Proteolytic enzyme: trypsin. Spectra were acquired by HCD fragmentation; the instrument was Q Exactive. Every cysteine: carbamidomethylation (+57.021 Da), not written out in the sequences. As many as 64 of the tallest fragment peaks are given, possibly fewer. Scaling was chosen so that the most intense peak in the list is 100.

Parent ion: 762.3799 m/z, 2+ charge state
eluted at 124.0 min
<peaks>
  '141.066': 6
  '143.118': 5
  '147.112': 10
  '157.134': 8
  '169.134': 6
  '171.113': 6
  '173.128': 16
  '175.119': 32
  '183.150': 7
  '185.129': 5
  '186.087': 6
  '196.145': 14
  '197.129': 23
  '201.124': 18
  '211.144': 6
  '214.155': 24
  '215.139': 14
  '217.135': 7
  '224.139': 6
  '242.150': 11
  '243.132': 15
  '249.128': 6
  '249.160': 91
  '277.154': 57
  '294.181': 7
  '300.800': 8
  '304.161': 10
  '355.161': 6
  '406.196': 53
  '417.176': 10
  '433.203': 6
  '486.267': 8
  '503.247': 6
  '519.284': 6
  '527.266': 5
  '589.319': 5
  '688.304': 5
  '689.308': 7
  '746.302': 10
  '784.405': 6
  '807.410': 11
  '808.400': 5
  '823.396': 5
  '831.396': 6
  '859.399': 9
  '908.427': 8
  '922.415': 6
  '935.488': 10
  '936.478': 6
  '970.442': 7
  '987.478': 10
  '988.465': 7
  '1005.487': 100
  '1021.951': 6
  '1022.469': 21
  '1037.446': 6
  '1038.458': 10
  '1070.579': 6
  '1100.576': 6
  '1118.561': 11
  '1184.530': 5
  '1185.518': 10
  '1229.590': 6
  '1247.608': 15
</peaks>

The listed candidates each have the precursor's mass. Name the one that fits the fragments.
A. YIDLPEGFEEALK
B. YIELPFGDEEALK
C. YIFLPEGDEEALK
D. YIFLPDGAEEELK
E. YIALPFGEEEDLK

It is B, YIELPFGDEEALK.

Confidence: 90%
Fragment ions: y1 = 147.112; y5 = 589.319; y8 = 908.427; y9 = 1005.487; y9²⁺ = 503.247; y10 = 1118.561; y11 = 1247.608; b2 = 277.154; b3 = 406.196; b4 = 519.284; y9-H2O = 987.478; y9-NH3 = 988.465; a2 = 249.160; int(AL-CO) = 157.134; int(LP-CO) = 183.150; int(AL) = 185.129; int(LP) = 211.144; int(IE-CO) = 215.139; int(IE) = 243.132; int(PFGD) = 417.176